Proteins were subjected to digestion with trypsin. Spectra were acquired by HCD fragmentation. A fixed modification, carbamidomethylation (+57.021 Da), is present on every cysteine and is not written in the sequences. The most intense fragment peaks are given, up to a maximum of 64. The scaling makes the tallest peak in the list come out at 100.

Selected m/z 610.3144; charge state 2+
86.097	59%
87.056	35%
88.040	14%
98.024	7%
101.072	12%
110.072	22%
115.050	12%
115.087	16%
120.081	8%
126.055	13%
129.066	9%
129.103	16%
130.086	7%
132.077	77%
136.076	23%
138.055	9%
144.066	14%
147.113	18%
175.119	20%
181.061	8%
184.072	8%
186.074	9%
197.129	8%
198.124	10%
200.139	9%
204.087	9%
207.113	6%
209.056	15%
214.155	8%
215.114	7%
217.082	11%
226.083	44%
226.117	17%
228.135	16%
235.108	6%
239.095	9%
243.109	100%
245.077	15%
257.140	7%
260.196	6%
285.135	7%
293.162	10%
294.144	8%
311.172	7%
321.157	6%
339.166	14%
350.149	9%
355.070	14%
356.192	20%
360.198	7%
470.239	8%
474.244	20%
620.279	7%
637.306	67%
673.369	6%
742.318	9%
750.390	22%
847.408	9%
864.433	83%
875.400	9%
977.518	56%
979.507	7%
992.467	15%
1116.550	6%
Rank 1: NQINIYNANR
ID confidence: almost certain, 99%
PTMs: none; Monoisotopic mass: 1218.6105 Da; Backbone bonds with an ion: 7 of 9; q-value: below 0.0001; Precursor neutral mass: 1218.614 Da; Residues whose order the peaks leave open: N1-Q2, A8-N9
Peak labels:
imm(L/I)	86.10
a1	87.06
imm(Q)	101.07
imm(Y)	136.08
y1	175.12
int(IN-CO)	200.14
a2	215.11
b2-NH3	226.08
int(IN)	228.14
b2	243.11
b3-NH3	339.17
b3	356.19
y3	360.20
b4	470.24
y4	474.24
y5-NH3	620.28
y5	637.31
y6	750.39
y7-NH3	847.41
y7	864.43
y8	977.52